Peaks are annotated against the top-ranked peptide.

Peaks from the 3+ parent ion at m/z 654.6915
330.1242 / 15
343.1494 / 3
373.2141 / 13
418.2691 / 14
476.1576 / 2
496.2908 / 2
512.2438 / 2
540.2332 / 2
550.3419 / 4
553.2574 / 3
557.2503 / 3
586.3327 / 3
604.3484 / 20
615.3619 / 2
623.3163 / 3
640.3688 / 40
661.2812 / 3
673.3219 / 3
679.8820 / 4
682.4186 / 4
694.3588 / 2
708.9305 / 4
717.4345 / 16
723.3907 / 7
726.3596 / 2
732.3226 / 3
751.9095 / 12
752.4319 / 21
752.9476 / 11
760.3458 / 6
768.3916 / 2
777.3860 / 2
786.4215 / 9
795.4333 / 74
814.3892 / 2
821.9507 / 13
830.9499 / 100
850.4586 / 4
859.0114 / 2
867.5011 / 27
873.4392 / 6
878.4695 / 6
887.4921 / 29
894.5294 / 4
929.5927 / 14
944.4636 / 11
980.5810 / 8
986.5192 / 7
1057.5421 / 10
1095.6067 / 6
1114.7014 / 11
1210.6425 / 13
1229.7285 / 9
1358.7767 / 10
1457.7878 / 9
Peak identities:
418.2691: y4
604.3484: y5 +W
717.4345: y6 +I
929.5927: y8 +VI
1114.7014: y10 +GK
1229.7285: y11 +D
615.3619: y11++
1358.7767: y12 +E
679.8820: y12++
723.3907: y13++ +S
751.9095: y14++ +G
795.4333: y15++ +S
830.9499: y16++ +A
887.4921: y17++ +I
373.2141: b4
623.3163: b13++
586.3327: y5-H2O
786.4215: y15-H2O++
821.9507: y16-H2O++
878.4695: y17-H2O++
Potential peptides:
1. STIASGSEDGKVIIWTIGK - almost certain
Mods: none; Intensity explained: 60%; Backbone bonds with an ion: 12 of 18; Neutral mass: 1961.053 Da

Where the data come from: Sampled organism(s): Arabidopsis thaliana. Sample details: material: rosette leaf, StrepTactin affinity eluate. The digest was prepared with trypsin. The peptides were measured on Q Exactive.